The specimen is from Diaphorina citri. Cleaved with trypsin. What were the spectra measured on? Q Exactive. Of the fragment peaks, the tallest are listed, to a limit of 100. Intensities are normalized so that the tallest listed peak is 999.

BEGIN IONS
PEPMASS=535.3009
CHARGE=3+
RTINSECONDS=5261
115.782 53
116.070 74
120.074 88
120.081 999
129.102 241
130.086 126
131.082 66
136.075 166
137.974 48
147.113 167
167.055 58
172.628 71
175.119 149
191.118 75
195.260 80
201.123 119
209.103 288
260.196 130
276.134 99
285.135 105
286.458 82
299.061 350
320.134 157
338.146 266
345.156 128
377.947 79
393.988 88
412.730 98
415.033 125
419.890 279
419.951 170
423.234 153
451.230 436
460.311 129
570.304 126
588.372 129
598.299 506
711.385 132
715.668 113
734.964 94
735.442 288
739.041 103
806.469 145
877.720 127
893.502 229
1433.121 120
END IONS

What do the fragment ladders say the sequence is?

The 3+ precursor at m/z 535.3009 corresponds to a neutral mass of 1602.881 Da.

y series from the C-terminal end, starting value H2O + H+ (19.018):
y1 147.113: +128.095 = K
y2 260.196: +113.083 = L/I
y4 460.311: +200.115 = a gap that could be L/I + S, or T + V
y5 588.372: +128.061 = Q
y6 735.442: +147.070 = F
y7 806.469: +71.027 = A
y8 893.502: +87.033 = S
How far from the last y ion to MH+? 710.39 = a stretch that the mass alone does not identify

The b series goes from the N-terminus, and its starting value is a proton (1.007):
b2 209.103: +208.096 = a gap that could be A + H
b3 338.146: +129.043 = E
b4 451.230: +113.084 = L/I
b5 598.299: +147.069 = F
b6 711.385: +113.086 = L/I

Putting the steps together: {208.096}ELFLSAFQ{200.115}LK. This is not a full sequence. I and L are not distinguished.

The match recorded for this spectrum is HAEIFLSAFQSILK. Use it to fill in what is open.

HA weighs 208.096, for the gap of 208.096.
SI weighs 200.116, for the gap of 200.115.
The peptide's calculated mass is 1602.877 Da.

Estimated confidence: 0.99
Ions assigned: 120.081: imm(F), 129.102: y_1-H2O, 130.086: y_1-NH3, 147.113: y_1, 201.123: LS internal, 209.103: b_2, 260.196: y_2, 276.134: FQ internal, 320.134: b_3-H2O, 338.146: b_3, 423.234: a_4, 451.230: b_4, 460.311: y_4, 570.304: a_5, 588.372: y_5, 598.299: b_5, 711.385: b_6, 735.442: y_6, 806.469: y_7, 893.502: y_8